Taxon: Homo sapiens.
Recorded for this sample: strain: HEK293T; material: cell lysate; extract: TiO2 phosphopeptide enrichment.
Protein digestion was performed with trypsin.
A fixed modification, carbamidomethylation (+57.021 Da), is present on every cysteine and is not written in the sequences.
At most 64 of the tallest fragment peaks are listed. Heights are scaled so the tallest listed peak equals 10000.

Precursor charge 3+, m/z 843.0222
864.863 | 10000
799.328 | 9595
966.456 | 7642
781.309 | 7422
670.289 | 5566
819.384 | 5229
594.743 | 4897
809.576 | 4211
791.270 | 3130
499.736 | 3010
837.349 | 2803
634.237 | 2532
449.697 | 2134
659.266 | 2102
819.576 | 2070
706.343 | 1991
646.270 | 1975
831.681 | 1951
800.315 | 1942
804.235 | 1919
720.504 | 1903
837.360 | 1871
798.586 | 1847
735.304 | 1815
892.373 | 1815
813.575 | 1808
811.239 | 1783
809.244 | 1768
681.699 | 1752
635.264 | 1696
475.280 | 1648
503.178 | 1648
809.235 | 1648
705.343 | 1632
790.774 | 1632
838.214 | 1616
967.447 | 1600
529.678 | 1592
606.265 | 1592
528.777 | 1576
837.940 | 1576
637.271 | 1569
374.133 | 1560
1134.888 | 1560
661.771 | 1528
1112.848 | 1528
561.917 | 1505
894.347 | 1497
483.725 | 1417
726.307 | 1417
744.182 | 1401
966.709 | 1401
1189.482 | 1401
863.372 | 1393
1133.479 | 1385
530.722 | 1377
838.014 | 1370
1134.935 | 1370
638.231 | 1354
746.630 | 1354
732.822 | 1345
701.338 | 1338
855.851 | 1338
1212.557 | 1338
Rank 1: KLSS[Phospho]SSEPYEEDEFNDDQSIK
Confidence in the match: speculative
Competing matches: KLS[Phospho]SSSEPYEEDEFNDDQSIK - speculative; KLSSS[Phospho]SEPYEEDEFNDDQSIK - speculative; KLSSSS[Phospho]EPYEEDEFNDDQSIK - speculative
The peaks do not settle the modification site.
Precursor neutral mass: 2526.045 Da
Annotated peaks (best match):
864.863 | 10000 "y(14)^2+"
799.328 | 9595 "b(7)"
966.456 | 7642 "y(8)"
781.309 | 7422 "b(13)^2+"
670.289 | 5566 "b(6)"
819.384 | 5229 "y(7)"
594.743 | 4897 "b(10)^2+"
809.576 | 4211 "unassigned"
791.270 | 3130 "unassigned"
499.736 | 3010 "unassigned"
837.349 | 2803 "p-NH3^3+"
634.237 | 2532 "int(PYEED)"
449.697 | 2134 "unassigned"
659.266 | 2102 "b(11)^2+"
819.576 | 2070 "unassigned"
706.343 | 1991 "unassigned"
646.270 | 1975 "unassigned"
831.681 | 1951 "unassigned"
800.315 | 1942 "y(20)^3+"
804.235 | 1919 "unassigned"
720.504 | 1903 "unassigned"
837.360 | 1871 "unassigned"
798.586 | 1847 "unassigned"
735.304 | 1815 "unassigned"
892.373 | 1815 "unassigned"
813.575 | 1808 "unassigned"
811.239 | 1783 "unassigned"
809.244 | 1768 "unassigned"
681.699 | 1752 "unassigned"
635.264 | 1696 "unassigned"
475.280 | 1648 "y(4)"
503.178 | 1648 "unassigned"
809.235 | 1648 "unassigned"
705.343 | 1632 "y(6)"
790.774 | 1632 "unassigned"
838.214 | 1616 "unassigned"
967.447 | 1600 "unassigned"
529.678 | 1592 "unassigned"
606.265 | 1592 "unassigned"
528.777 | 1576 "unassigned"
837.940 | 1576 "unassigned"
637.271 | 1569 "unassigned"
374.133 | 1560 "unassigned"
1134.888 | 1560 "unassigned"
661.771 | 1528 "y(11)-NH3^2+"
1112.848 | 1528 "unassigned"
561.917 | 1505 "unassigned"
894.347 | 1497 "unassigned"
483.725 | 1417 "y(8)^2+"
726.307 | 1417 "y(12)-NH3^2+"
744.182 | 1401 "unassigned"
966.709 | 1401 "unassigned"
1189.482 | 1401 "unassigned"
863.372 | 1393 "unassigned"
1133.479 | 1385 "unassigned"
530.722 | 1377 "unassigned"
838.014 | 1370 "unassigned"
1134.935 | 1370 "y(19)-NH3^2+"
638.231 | 1354 "unassigned"
746.630 | 1354 "unassigned"
732.822 | 1345 "unassigned"
701.338 | 1338 "b(7)-H3PO4"
855.851 | 1338 "y(14)-H2O^2+"
1212.557 | 1338 "unassigned"